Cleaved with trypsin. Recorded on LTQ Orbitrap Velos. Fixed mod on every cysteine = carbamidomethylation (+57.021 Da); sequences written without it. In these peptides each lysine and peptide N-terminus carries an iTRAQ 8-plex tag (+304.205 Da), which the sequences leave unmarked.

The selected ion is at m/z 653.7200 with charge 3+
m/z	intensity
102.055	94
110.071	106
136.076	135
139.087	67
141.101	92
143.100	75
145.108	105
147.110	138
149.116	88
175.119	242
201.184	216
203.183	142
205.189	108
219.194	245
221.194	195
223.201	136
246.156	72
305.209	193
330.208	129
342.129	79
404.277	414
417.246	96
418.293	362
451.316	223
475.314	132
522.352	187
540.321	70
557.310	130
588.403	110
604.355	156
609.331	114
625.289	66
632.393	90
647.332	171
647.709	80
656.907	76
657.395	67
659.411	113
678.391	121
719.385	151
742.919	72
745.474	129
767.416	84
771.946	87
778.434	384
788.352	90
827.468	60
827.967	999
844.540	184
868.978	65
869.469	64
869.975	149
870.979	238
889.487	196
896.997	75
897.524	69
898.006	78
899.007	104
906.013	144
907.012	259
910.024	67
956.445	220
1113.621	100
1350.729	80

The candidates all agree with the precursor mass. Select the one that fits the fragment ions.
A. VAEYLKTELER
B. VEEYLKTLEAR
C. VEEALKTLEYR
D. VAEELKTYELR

VAEYLKTELER, candidate A. b and y ions matched to peaks: 13 for A, 4 for B, 3 for C and 9 for D.

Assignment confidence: very high, 99%
Fragment matches:
175.12 → y1 +R
417.25 → y3 +LE
647.33 → y5 +TE
540.32 → y6 2+ +K
678.39 → y8 2+ +YL
742.92 → y9 2+ +E
778.43 → y10 2+ +A
404.28 → b1 +V
475.31 → b2 +A
604.36 → b3 +E
767.42 → b4 +Y
656.91 → b6 2+ +LK
771.95 → b8 2+ +TE
647.71 → p-H2O 3+
102.06 → imm. E
136.08 → imm. Y
305.21 → cleaved tag